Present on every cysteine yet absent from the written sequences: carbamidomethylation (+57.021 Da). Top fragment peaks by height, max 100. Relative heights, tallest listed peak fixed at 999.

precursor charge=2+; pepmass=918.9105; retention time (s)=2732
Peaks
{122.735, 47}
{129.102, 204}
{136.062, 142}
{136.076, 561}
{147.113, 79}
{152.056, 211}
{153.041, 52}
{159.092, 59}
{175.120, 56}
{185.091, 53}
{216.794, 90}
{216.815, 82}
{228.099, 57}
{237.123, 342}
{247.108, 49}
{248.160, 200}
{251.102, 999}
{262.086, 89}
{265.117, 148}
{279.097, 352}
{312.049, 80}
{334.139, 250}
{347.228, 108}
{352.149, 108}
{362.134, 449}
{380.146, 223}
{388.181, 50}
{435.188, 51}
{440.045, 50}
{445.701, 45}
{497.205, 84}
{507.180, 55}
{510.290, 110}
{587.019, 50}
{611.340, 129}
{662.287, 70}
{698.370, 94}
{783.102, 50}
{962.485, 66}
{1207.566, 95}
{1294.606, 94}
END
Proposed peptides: {"DYTYSGSTTYSTYVTK": "very high, 99%"}
Mods: none; Elemental formula: C82H117N17O31; Calculated monoisotopic mass: 1835.8101 Da; Bonds covered: 10 of 15; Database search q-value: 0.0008; Species: Planoprotostelium fungivorum; Observed mass: 1835.806 Da; Residues the ladder does not order: D1-Y2, S5-T8, T9-Y10
Annotation: 147.113 is y1 +K | 248.160 is y2 +T | 347.228 is y3 +V | 510.290 is y4 +Y | 611.340 is y5 +T | 698.370 is y6 +S | 962.485 is y8 +TY | 1294.606 is y12 | 279.097 is b2 +DY | 380.146 is b3 +T | 129.102 is y1-H2O | 362.134 is b3-H2O | 251.102 is a2 | 352.149 is a3 | 237.123 is int. YT-CO | 247.108 is int. YT-H2O | 265.117 is int. YT | 136.076 is Imm-Y

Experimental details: Organisms in this study: Lodderomyces parapsilosis and Planoprotostelium fungivorum. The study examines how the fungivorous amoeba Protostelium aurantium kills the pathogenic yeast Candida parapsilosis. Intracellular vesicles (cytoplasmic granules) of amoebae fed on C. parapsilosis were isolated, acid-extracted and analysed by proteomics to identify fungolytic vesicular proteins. The sample: material: amoeba trophozoite cytoplasmic granules; medium: 2 mM phosphate buffer with Candida parapsilosis as food; extract: 2% acetic acid extract of membrane pellet, 10 kDa concentrated. Digestion protease: trypsin. Instrument of acquisition: Q Exactive HF.